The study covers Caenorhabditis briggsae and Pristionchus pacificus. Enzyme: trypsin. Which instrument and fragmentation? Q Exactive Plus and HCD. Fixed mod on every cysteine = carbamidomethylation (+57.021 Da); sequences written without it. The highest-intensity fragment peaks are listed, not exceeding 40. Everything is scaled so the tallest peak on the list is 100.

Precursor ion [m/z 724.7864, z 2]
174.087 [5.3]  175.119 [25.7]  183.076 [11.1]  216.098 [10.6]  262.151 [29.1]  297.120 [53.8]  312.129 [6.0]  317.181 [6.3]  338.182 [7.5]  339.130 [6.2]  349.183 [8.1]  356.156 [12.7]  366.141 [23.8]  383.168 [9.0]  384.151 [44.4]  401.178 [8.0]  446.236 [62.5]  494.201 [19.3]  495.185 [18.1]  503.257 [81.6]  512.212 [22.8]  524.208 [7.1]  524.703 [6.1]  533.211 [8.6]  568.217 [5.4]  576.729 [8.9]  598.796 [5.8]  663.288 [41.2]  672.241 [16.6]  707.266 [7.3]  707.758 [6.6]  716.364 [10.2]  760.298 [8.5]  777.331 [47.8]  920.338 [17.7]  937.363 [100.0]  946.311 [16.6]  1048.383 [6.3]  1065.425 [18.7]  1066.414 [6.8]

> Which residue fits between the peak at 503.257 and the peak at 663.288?
Taking the difference yields 160.031, in agreement with cysteine (C) with carbamidomethylation, residue mass 160.031.

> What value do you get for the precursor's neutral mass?
1447.558 Da. Working: subtract the proton mass 1.00728 from the m/z, then multiply by 2.

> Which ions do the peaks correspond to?
y1 +R = 175.12, y2 +S = 262.15, y3 +S = 349.18, y4 +P = 446.24, y5 +G = 503.26, y6 +C = 663.29, y7 +N = 777.33, y8 +C = 937.36, y9 +Q = 1065.43, y9++ = 533.21, y10++ +S = 576.73, b2 +[Gln->pyro-Glu]-QA = 183.08, b3 +N = 297.12, b4 +S = 384.15, b5 +Q = 512.21, b6 +C = 672.24, b8 +NC = 946.31, y7-NH3 = 760.30, y8-NH3 = 920.34, y9-H2O++ = 524.21, y9-NH3++ = 524.70, y10-NH3++ = 568.22, b4-H2O = 366.14, b5-H2O = 494.20, b5-NH3 = 495.19, a4 = 356.16, int(SQ) = 216.10, int(ANSQ) = 401.18

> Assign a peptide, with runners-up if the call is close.
[Gln->pyro-Glu]-QANSQCNCGPSSR
How sure: high
Close rivals: none

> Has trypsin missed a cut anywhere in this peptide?
No site was missed.

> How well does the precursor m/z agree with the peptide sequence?
Theoretical m/z 724.7857; mass error +1.0 ppm.